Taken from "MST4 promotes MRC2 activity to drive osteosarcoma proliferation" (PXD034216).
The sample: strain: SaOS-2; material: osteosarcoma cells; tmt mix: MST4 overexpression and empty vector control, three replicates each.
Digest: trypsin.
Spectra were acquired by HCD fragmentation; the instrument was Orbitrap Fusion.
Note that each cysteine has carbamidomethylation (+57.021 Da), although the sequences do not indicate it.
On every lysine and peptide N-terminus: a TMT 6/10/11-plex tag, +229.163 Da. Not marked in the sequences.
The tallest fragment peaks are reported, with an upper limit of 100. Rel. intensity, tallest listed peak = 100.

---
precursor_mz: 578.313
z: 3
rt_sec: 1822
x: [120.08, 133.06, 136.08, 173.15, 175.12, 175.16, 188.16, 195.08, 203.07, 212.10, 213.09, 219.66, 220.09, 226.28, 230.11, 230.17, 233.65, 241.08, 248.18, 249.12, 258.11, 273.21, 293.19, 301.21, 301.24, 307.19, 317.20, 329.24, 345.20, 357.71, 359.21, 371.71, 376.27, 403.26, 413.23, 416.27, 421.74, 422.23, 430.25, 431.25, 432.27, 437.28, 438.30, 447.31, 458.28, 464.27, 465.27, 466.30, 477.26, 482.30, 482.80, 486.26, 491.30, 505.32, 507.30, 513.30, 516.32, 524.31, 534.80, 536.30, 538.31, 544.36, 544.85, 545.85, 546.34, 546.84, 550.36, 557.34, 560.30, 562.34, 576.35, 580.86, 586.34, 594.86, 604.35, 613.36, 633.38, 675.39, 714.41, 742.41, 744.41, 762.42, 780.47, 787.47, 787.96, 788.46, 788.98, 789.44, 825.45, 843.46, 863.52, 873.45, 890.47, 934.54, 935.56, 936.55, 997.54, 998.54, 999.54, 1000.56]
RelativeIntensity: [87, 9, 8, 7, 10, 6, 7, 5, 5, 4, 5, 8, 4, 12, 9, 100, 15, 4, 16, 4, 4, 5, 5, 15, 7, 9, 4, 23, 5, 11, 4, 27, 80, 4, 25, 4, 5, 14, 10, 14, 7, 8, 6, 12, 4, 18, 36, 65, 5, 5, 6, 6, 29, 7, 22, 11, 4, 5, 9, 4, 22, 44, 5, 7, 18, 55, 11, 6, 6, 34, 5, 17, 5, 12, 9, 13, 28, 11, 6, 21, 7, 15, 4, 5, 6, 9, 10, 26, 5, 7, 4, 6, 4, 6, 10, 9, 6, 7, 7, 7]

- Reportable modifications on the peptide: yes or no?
  None.

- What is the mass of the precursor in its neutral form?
  The neutral mass is 1731.917 Da, from (m/z − 1.00728) × 3.

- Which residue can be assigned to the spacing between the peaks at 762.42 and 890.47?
  The spacing of 128.05 matches glutamine (Q), whose residue mass is 128.06.

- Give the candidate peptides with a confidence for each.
    VHFETQEAADK | confident, 99%

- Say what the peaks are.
  y1 376.27; y2 491.30; y3 562.34; y4 633.38; y5 762.42; y6 890.47; b1 329.24; b2 466.30; b2++ 233.65; b3 613.36; b3++ 307.19; b4 742.41; b4++ 371.71; b5 843.46; b5++ 422.23; b6++ 486.26; y5-H2O 744.41; y6-NH3 873.45; b5-H2O 825.45; b5-H2O++ 413.23; b6-H2O++ 477.26; a1 301.24; a2 438.30; a4 714.41; int. AAD 258.11; immonium F 120.08; cleaved tag 230.17

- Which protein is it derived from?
  Polyadenylate-binding protein 4 (PABPC4, Q13310), residues 143 to 153.

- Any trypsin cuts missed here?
  Zero missed sites.

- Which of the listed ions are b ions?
  b1, b2, b3, b4, b5 and b6.

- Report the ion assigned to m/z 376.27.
  m/z 376.27 is due to y1, that is, the last residue (K), charge 1+.